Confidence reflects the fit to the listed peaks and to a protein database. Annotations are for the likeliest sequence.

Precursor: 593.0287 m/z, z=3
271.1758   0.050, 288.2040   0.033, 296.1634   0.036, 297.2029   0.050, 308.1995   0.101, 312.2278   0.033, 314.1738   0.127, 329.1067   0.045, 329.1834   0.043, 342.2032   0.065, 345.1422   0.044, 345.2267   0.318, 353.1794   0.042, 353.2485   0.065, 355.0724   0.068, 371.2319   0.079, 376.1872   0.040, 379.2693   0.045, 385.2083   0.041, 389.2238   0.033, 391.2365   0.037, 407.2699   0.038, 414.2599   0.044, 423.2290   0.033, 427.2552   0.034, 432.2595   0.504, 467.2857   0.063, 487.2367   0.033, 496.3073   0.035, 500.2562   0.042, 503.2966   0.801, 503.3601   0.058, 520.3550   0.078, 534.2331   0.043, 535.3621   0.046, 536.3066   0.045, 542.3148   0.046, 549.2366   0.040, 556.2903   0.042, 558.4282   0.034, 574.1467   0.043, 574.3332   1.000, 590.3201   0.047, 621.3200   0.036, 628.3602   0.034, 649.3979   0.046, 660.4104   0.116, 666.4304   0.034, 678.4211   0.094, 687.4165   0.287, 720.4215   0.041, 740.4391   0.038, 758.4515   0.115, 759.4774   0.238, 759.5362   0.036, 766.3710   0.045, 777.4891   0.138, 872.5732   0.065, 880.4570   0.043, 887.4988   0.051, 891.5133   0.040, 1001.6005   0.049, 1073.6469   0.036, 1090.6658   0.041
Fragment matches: y2 +LR = 288.2040; y3 +G = 345.2267; y4 +S = 432.2595; y5 +A = 503.2966; y6 +A = 574.3332; y7 +L = 687.4165; y8 +A = 758.4515; y9 +E = 887.4988; b3 +ELK = 371.2319; b6 +PPI = 678.4211; b7 +V = 777.4891; b10 +LEA = 1090.6658; y2-NH3 = 271.1758; y8-H2O = 740.4391; b6-H2O = 660.4104; b7-H2O = 759.4774; b8-H2O = 872.5732; b9-H2O = 1001.6005; internal LEA-H2O = 296.1634; internal PPI = 308.1995; internal LEA = 314.1738; internal ASGL = 329.1834; internal VLE = 342.2032; internal EALA = 385.2083; internal PPIV = 407.2699; internal LEAL = 427.2552; internal PPIVL = 520.3550; internal PPIVLE = 649.3979
ID: ELKPPIVLEALAASGLR (confidence 99%)
Monoisotopic mass: 1776.0509 Da; Precursor error: +7.5 ppm; Cleavages seen: 11 of 16; Observed mass: 1776.064 Da; Order taken from the database: E1-K3, P4-I6, L16-R17

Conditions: Taxon: Hordeum vulgare. Protein cleavage by trypsin. The mass spectrometer used for acquisition was maXis.